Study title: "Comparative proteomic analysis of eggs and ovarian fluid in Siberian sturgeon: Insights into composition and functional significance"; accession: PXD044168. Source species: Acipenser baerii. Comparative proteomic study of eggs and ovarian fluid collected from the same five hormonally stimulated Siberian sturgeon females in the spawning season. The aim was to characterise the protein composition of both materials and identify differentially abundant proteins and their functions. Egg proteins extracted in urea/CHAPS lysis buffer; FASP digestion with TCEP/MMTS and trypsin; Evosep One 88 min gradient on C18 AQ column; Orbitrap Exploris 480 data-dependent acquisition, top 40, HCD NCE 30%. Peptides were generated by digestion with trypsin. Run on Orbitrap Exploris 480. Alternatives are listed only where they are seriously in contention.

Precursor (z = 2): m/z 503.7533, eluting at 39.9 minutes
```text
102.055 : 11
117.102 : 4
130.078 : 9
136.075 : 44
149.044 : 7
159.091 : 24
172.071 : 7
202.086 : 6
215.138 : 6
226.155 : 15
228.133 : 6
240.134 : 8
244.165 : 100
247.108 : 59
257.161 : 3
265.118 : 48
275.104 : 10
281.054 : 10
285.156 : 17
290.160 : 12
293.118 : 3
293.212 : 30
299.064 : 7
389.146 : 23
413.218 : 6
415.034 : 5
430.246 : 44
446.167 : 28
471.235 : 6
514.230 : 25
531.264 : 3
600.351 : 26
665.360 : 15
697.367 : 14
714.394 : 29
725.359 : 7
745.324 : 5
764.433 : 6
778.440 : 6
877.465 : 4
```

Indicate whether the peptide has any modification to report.
Negative.

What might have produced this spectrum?
EYNGIWPK
Est. probability: 99%

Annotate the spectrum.
102.06: a1, 136.08: Y immonium, 159.09: W immonium, 172.07: internal NG, 226.16: y2-H2O, 244.17: y2, 265.12: a2, 275.10: b2-H2O, 285.16: internal NGI, 389.15: b3-H2O, 413.22: y3-NH3, 430.25: y3, 446.17: b4-H2O, 471.24: internal NGIW, 600.35: y5, 697.37: y6-NH3, 714.39: y6, 745.32: b6-H2O, 877.47: y7

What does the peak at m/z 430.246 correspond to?
At m/z 430.246: y3, corresponding to the last 3 residues (WPK), charge 1+.

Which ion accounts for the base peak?
m/z 244.165 is y2: the last 2 residues (PK), charge 1+.

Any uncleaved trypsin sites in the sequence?
There are none.

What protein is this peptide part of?
Guanylate cyclase (EOD39_8564, A0A662YZ26, Acipenser ruthenus), residues 1360 to 1367 (not unique: other genes encoding it, 5).